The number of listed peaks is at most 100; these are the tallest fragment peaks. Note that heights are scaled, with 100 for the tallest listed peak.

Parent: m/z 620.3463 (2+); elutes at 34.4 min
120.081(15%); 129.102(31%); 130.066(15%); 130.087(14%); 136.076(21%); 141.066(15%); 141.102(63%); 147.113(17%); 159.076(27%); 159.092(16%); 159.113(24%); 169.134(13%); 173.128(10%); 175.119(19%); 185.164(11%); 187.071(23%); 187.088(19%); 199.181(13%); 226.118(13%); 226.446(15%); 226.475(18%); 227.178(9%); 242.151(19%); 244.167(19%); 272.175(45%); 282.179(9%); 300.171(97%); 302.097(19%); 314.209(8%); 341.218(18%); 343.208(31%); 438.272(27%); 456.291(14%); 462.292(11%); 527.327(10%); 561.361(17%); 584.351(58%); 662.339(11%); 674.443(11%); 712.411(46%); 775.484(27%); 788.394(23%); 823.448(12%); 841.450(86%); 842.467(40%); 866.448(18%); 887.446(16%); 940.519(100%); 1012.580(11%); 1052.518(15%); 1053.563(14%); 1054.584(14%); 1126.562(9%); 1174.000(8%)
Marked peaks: 159.092 (Imm-W), 175.119 (y1), 242.151 (GAL internal), 272.175 (a2), 282.179 (ALP internal), 300.171 (b2), 343.208 (y3), 456.291 (y4), 527.327 (y5), 584.351 (y6), 712.411 (y7), 823.448 (y8-H2O), 841.450 (y8), 940.519 (y9)
Putative peptide: LWVEQGALPAR (confident, 99%)
Formula: C57H90N16O15
Error: +0.7 ppm
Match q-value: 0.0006
Neutral mass: 1238.678 Da
Order not fixed by the main ion series: L1-W2, P9-A10

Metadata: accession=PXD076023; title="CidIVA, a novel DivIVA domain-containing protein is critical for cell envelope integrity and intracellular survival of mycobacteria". Experimental condition: organism: Mycobacterium smegmatis; material: cell lysate immunoprecipitate; treatment: anti-FLAG pull-down; time: 12 h growth. Enzyme: trypsin. Instrument used: orbitrap. Fragmentation used: HCD.